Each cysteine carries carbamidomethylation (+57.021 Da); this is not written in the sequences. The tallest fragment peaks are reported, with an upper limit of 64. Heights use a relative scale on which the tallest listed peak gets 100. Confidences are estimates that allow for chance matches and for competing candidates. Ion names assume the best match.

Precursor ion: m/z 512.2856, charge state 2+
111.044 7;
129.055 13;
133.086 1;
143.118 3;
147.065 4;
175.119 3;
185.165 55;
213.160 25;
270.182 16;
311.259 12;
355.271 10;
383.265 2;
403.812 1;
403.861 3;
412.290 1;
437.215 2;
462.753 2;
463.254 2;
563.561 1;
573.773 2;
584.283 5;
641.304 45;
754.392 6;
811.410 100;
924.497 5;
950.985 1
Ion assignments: 175.119 -> y1; 437.215 -> y3; 584.283 -> y4; 641.304 -> y5; 754.392 -> y6; 811.410 -> y7; 924.497 -> y8; 462.753 -> y8²⁺; 213.160 -> b2; 270.182 -> b3; 383.265 -> b4; 185.165 -> a2; 355.271 -> a4; 463.254 -> y8²⁺ 13C
Proposed sequence: VIGIGFFDR
Chance of being right: 99%
Modified residues: none | Formula: C49H74N12O12 | Theoretical neutral mass: 1022.5549 Da | Cleavages seen: 7 of 8 | Species: Homo sapiens | Measured neutral mass: 1022.557 Da | Order taken from the database: F7-D8

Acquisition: Sample origin: Homo sapiens. Fragmentation = HCD.